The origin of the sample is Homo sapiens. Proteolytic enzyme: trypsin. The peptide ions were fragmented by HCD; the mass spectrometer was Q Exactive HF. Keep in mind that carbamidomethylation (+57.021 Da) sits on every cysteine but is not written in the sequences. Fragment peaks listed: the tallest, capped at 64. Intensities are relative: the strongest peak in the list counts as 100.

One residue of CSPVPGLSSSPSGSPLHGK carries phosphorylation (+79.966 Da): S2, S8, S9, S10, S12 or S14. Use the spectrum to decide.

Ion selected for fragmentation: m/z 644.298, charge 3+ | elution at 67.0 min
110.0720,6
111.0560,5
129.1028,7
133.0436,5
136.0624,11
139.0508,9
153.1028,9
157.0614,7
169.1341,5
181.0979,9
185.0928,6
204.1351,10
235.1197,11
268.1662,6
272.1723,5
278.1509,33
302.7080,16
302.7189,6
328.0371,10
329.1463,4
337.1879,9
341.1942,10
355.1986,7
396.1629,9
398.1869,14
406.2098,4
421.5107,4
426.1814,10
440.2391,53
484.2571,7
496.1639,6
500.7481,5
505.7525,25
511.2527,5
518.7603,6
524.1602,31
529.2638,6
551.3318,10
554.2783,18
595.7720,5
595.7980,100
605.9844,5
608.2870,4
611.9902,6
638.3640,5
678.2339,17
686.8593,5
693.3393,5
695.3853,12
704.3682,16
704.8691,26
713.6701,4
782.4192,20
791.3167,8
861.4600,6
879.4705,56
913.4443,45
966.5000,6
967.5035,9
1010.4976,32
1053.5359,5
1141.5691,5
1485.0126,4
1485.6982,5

On the basis of b4 at 524.1602, b6 at 678.2339 and y15²⁺ at 704.3682, the site that fits is S2, not S8. Ion evidence (b4 at 524.1602, b6 at 678.2339 and y15²⁺ at 704.3682) fits S2, not S9. Looking at b4 at 524.1602, b6 at 678.2339 and y15²⁺ at 704.3682, the match is with S2, not with S10. Modification site S2, peptide CS(ph)PVPGLSSSPSGSPLHGK.

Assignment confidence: high
Assignments:
| m/z | ion |
|---|---|
| 110.0720 | Imm-H |
| 129.1028 | y1-H2O |
| 133.0436 | a1 |
| 204.1351 | y2 |
| 268.1662 | internal-PGL |
| 328.0371 | b2 |
| 329.1463 | internal-SPSG |
| 341.1942 | y3 |
| 355.1986 | internal-PGLS |
| 426.1814 | b4-H3PO4 |
| 440.2391 | y9²⁺ |
| 496.1639 | a4 |
| 518.7603 | y11-NH3²⁺ |
| 524.1602 | b4 |
| 529.2638 | internal-PGLSSS |
| 551.3318 | y5 |
| 638.3640 | y6 |
| 678.2339 | b6 |
| 693.3393 | b7-H3PO4 |
| 695.3853 | y7 |
| 704.3682 | y15²⁺ |
| 704.8691 | y15²⁺+i |
| 782.4192 | y8 |
| 791.3167 | b7 |
| 861.4600 | y9-H2O |
| 879.4705 | y9 |
| 966.5000 | y10 |
| 1053.5359 | y11 |